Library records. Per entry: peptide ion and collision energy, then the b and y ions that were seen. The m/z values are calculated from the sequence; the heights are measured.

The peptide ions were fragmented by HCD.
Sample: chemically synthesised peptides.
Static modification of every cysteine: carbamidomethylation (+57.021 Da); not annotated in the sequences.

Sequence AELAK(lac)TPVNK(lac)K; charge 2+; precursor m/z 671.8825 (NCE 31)
147.113 18 y1
201.087 74 b2
314.171 41 b3
347.229 13 y2
385.208 18 b4
461.272 24 y3
479.782 6 y7^2
515.301 4 y8^2
560.340 8 y4
571.843 1 y9^2
585.324 6 b5
657.393 100 y5
686.372 7 b6
758.441 74 y6
882.493 1 b8
958.557 34 y7
1029.594 31 y8
1142.678 8 y9
1271.721 1 y10

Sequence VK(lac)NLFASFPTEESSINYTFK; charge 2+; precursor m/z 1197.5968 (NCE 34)
147.113 14 y1
294.181 18 y2
300.192 88 b2
395.229 24 y3
414.235 98 b3
527.319 34 b4
558.292 19 y4
672.335 53 y5
674.387 8 b5
708.338 8 y12^2
745.424 6 b6
785.419 17 y6
872.451 18 y7
959.483 24 y8
1088.526 18 y9
1217.568 6 y10
1318.616 8 y11
1415.669 100 y12
1562.737 25 y13
1649.769 21 y14
1720.807 17 y15
1867.875 12 y16

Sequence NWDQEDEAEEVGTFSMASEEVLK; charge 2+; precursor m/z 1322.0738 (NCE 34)
147.113 30 y1
260.197 29 y2
301.130 82 b2
359.265 22 y3
416.156 26 b3
488.308 32 y4
704.383 60 y6
775.420 39 y7
906.460 19 y8
993.492 44 y9
1140.561 29 y10
1241.608 43 y11
1298.630 100 y12
1397.698 38 y13
1526.741 30 y14

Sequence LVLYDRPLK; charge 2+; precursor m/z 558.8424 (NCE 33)
147.113 12 y1
213.160 51 b2
260.197 5 y2
326.244 6 b3
357.250 3 y3
396.224 2 y6^2
452.766 18 y7^2
502.300 6 y8^2
513.351 12 y4
628.378 16 y5
760.435 4 b6
791.441 53 y6
904.525 100 y7
970.572 3 b8
1003.594 10 y8

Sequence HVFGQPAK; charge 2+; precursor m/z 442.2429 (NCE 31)
147.113 42 y1
218.150 13 y2
221.116 1 b4^2
237.135 84 b2
285.145 14 b5^2
315.203 80 y3
324.179 1 y6^2
333.672 6 b6^2
369.190 1 b7^2
373.713 1 y7^2
384.203 7 b3
441.224 7 b4
443.261 3 y4
500.283 13 y5
569.283 70 b5
647.351 100 y6
666.336 2 b6
737.373 10 b7
746.420 42 y7